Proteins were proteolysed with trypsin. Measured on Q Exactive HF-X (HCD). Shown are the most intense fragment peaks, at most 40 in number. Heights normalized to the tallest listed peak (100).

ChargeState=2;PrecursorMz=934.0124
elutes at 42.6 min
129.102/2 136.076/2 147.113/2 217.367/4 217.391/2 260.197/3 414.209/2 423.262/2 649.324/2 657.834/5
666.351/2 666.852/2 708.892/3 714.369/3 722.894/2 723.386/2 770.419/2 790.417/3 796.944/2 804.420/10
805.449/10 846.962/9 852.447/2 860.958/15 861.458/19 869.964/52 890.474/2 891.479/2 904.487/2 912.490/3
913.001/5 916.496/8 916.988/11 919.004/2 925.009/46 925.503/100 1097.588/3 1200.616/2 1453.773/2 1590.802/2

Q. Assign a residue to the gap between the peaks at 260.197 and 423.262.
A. The spacing comes out at 163.065. That corresponds to tyrosine (Y), residue mass 163.063.

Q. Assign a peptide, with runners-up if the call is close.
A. QERISRYQGVNLYIK (99%)

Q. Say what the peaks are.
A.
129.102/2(y1-H2O) 136.076/2(imm Y) 147.113/2(y1) 217.367/4(n/a) 217.391/2(n/a) 260.197/3(y2) 414.209/2(b3) 423.262/2(y3) 649.324/2(n/a) 657.834/5(b11-NH3++)
666.351/2(b11++) 666.852/2(b11++ isotope) 708.892/3(n/a) 714.369/3(b12-NH3++) 722.894/2(b12++) 723.386/2(n/a) 770.419/2(b6) 790.417/3(n/a) 796.944/2(y13-NH3++) 804.420/10(b13++)
805.449/10(y13++) 846.962/9(n/a) 852.447/2(b14-NH3++) 860.958/15(b14++) 861.458/19(y14-NH3++) 869.964/52(n/a) 890.474/2(n/a) 891.479/2(n/a) 904.487/2(n/a) 912.490/3(n/a)
913.001/5(n/a) 916.496/8(n/a) 916.988/11(n/a) 919.004/2(n/a) 925.009/46(prec-H2O++) 925.503/100(prec-NH3++) 1097.588/3(y9) 1200.616/2(b10-NH3) 1453.773/2(n/a) 1590.802/2(b13-NH3)